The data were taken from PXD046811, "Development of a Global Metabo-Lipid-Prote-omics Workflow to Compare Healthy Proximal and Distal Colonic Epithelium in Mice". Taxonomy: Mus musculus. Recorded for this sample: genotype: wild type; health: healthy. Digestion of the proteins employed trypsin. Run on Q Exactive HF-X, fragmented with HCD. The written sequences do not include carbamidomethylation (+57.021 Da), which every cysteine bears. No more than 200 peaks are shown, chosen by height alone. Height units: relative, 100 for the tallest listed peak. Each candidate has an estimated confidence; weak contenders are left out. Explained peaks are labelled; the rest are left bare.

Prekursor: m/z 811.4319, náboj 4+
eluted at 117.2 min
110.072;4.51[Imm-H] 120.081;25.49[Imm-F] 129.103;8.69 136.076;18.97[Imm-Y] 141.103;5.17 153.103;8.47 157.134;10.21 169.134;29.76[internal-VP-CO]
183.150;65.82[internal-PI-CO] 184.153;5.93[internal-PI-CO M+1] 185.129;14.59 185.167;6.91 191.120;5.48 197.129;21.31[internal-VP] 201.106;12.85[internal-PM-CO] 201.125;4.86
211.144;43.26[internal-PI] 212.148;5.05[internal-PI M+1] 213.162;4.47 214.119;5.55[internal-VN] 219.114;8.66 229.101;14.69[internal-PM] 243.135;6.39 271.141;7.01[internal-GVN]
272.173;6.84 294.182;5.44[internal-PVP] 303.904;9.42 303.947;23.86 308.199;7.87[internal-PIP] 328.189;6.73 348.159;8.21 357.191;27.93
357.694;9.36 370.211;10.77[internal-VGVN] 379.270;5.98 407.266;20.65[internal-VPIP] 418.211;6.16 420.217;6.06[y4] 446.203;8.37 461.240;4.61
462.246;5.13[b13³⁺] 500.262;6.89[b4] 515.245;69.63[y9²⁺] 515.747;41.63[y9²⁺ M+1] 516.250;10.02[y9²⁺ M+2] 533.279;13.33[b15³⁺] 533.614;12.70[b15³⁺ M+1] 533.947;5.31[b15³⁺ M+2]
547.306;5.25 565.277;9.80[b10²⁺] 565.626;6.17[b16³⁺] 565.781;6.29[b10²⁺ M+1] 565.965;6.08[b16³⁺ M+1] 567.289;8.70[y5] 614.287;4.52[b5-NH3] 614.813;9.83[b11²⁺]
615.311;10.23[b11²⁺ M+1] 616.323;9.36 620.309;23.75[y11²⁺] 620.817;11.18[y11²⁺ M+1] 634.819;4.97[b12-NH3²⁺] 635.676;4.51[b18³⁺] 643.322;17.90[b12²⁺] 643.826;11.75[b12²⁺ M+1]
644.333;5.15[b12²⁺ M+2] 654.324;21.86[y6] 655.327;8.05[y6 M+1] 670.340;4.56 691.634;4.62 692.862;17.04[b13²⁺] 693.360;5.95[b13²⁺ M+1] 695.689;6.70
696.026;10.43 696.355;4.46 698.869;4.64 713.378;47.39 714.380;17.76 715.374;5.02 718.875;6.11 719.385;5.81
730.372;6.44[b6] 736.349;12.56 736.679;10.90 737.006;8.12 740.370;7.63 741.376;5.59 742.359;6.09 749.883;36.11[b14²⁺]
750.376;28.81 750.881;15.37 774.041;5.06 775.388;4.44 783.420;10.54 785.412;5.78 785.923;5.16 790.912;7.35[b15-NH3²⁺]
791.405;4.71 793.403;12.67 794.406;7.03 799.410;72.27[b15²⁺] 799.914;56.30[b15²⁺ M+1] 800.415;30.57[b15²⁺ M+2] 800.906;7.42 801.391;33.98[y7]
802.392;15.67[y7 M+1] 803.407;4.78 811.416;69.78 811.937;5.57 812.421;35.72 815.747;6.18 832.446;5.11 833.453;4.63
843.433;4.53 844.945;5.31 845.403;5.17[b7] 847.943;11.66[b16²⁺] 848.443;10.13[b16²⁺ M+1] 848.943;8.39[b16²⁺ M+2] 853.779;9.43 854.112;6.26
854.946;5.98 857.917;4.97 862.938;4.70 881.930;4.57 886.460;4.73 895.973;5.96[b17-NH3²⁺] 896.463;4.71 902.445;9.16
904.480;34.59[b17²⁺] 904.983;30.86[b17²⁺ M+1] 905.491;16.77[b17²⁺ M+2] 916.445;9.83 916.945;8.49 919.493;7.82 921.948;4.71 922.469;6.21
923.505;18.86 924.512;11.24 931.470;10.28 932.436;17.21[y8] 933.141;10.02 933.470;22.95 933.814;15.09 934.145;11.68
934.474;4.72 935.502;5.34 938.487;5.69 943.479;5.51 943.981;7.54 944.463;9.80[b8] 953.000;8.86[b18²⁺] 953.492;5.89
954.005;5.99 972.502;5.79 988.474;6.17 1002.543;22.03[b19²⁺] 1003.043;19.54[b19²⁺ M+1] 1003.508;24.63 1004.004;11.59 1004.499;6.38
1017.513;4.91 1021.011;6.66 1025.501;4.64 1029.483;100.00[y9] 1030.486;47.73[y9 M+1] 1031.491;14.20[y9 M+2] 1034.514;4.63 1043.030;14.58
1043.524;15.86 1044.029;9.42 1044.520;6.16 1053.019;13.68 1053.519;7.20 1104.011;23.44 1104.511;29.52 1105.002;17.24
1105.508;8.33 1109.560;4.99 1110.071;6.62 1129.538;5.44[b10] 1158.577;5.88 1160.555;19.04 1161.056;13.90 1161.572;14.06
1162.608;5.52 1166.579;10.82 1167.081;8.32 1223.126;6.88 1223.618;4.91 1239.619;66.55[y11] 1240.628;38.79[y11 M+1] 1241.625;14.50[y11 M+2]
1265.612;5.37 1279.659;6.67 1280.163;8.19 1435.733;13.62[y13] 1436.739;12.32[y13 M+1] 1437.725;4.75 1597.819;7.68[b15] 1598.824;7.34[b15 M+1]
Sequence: KYAHMVDVGQVGVNVPIPVPLPMFSFTGSR (prob. 99%)
Mods: none | Matched intensity: 55% | Cleavages seen: 20 of 29 | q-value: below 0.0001 | Measured neutral mass: 3241.698 Da | Order taken from the database: K1-H4, M5-V6, G9-Q10, P20-L21, T27-R30